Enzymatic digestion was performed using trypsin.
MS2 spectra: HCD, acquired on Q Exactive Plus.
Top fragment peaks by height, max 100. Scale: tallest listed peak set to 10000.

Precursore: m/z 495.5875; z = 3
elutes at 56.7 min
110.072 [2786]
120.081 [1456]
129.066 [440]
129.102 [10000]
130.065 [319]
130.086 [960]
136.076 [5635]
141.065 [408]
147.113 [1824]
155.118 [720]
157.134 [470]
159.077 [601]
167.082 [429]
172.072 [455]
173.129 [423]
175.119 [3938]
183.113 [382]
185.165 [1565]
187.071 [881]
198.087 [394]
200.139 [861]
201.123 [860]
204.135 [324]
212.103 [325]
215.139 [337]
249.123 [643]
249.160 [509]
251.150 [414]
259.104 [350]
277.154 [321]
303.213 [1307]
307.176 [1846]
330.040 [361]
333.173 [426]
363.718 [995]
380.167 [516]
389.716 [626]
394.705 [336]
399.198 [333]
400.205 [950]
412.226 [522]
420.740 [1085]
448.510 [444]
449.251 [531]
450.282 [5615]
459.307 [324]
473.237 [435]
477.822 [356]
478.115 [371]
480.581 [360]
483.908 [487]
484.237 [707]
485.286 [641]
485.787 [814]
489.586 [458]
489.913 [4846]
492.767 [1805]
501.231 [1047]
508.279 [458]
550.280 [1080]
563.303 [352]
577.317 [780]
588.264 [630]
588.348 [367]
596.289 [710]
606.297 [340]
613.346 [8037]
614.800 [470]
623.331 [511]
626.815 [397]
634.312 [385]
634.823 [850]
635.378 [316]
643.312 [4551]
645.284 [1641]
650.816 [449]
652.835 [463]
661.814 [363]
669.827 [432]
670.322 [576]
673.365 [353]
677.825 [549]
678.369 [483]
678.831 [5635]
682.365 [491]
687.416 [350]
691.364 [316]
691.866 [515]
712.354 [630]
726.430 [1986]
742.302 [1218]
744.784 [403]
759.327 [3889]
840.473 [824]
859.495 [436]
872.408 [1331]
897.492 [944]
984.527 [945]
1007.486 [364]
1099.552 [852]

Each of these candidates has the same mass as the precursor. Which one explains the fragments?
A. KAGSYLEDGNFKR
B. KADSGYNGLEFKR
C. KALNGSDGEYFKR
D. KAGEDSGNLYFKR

D (KAGEDSGNLYFKR).

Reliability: secure
Fragment assignments:
175.119  y1
303.213  y2
450.282  y3
613.346  y4
307.176  y4^2
726.430  y5
363.718  y5^2
840.473  y6
420.740  y6^2
897.492  y7
449.251  y7^2
984.527  y8
492.767  y8^2
1099.552  y9
550.280  y9^2
614.800  y10^2
643.312  y11^2
678.831  y12^2
200.139  b2
501.231  b5
588.264  b6
645.284  b7
759.327  b8
380.167  b8^2
872.408  b9
412.226  y6-NH3^2
634.312  y11-H2O^2
669.827  y12-H2O^2
670.322  y12-NH3^2
183.113  b2-NH3
120.081  b3-H2O^2
742.302  b8-NH3
473.237  a5
489.586  precursor-H2O^3
489.913  precursor-NH3^3
129.066  int(AG)
159.077  int(GE-CO)
172.072  int(GN)
187.071  int(GE)
249.160  int(LY-CO)
259.104  int(SGN)
277.154  int(LY)
136.076  Y immonium